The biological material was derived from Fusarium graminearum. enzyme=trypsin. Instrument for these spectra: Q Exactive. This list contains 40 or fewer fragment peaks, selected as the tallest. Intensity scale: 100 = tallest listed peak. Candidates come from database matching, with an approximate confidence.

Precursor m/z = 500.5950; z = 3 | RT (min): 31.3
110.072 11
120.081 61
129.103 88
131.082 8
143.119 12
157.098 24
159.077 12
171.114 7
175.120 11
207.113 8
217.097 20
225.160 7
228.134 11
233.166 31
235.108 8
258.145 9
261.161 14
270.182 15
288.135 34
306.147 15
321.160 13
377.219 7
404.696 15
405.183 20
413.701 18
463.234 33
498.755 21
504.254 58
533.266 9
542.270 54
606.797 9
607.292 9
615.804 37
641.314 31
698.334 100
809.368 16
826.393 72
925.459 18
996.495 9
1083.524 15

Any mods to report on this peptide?
The answer is no.

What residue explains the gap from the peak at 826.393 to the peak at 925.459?
Gap: 99.066 | Match: valine (V) | Residue mass: 99.068

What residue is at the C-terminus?
Arginine [R].

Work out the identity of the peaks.
175.120,y1
504.254,y5
641.314,y6
321.160,y6^2+
698.334,y7
826.393,y8
413.701,y8^2+
925.459,y9
463.234,y9^2+
996.495,y10
498.755,y10^2+
1083.524,y11
542.270,y11^2+
615.804,y12^2+
157.098,b2
270.182,b3
809.368,y8-NH3
404.696,y8-H2O^2+
405.183,y8-NH3^2+
533.266,y11-H2O^2+
606.797,y12-H2O^2+
607.292,y12-NH3^2+
129.103,a2
131.082,int. SA-CO
143.119,int. AV-CO
159.077,int. SA
171.114,int. AV
207.113,int. FS-CO
217.097,int. FS-H2O
228.134,int. VQ
233.166,int. IF-CO
235.108,int. FS
258.145,int. SAV
261.161,int. IF
288.135,int. FSA-H2O
306.147,int. FSA
110.072,immonium H
120.081,immonium F

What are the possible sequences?
GVIFSAVQGHGANSR
Reliability: firm

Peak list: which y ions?
y1, y5, y6, y7, y8, y9, y10, y11 and y12.